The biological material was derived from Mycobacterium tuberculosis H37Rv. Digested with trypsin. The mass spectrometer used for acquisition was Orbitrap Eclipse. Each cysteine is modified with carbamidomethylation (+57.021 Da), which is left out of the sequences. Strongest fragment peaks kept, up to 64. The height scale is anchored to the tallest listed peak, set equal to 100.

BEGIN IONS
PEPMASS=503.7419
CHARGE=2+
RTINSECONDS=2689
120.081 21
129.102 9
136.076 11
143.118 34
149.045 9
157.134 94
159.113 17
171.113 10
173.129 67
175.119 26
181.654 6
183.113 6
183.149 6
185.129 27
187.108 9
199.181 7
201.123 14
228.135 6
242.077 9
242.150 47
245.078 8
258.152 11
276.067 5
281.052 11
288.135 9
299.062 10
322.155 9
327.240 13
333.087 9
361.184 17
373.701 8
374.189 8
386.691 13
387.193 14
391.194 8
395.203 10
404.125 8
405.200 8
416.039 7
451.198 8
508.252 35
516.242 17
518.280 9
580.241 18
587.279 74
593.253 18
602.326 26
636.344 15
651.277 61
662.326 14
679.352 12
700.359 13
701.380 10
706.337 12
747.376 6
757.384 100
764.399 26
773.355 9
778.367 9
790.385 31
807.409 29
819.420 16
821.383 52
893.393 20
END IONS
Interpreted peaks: {"405.20": "y3 +EEK", "518.28": "y4 +I", "778.37": "y6 +EM", "893.39": "y7 +D", "129.10": "y1-H2O", "387.19": "y3-H2O", "201.12": "a2"}
Peptide matches:
1) IDEMIEEK - 90%
Matched intensity: 7%
Protein's organism: Mycobacterium tuberculosis
Precursor neutral mass: 1005.469 Da
Stretches of unproven order: E3-M4, E6-K8